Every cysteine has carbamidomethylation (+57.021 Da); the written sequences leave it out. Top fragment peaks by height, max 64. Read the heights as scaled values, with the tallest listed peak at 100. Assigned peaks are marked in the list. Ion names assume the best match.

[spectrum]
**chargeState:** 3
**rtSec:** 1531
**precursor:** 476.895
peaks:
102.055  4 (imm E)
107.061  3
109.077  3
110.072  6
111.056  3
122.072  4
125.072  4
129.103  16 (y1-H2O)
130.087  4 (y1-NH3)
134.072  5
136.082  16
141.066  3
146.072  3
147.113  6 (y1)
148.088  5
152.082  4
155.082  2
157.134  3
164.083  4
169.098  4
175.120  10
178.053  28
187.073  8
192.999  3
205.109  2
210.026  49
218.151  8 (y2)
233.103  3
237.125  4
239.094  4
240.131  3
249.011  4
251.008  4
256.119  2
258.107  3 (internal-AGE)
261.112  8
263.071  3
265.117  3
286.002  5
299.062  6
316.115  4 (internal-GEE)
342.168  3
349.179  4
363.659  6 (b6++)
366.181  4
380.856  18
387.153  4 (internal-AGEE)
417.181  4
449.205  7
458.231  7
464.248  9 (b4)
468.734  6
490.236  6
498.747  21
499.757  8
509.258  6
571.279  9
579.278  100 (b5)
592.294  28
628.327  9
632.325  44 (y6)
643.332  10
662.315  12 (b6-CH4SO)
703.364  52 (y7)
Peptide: KTYADM[+15.9949]AGEEVAK (0.99)
Molecular formula: C60H97N15O23S
Matched intensity: 42%
Bond coverage: 6 of 12
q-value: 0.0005
Taxon: Chlamydomonas reinhardtii
Order not fixed by the main ion series: K1-A4, G8-V11

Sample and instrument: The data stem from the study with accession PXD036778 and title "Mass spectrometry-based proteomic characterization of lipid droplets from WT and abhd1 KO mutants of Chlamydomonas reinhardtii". Sample: Chlamydomonas reinhardtii. The sample: material: isolated lipid droplets; treatment: nitrogen starvation; genotype: wild type. Proteins were cut into peptides with trypsin. The instrument used was Q Exactive HF.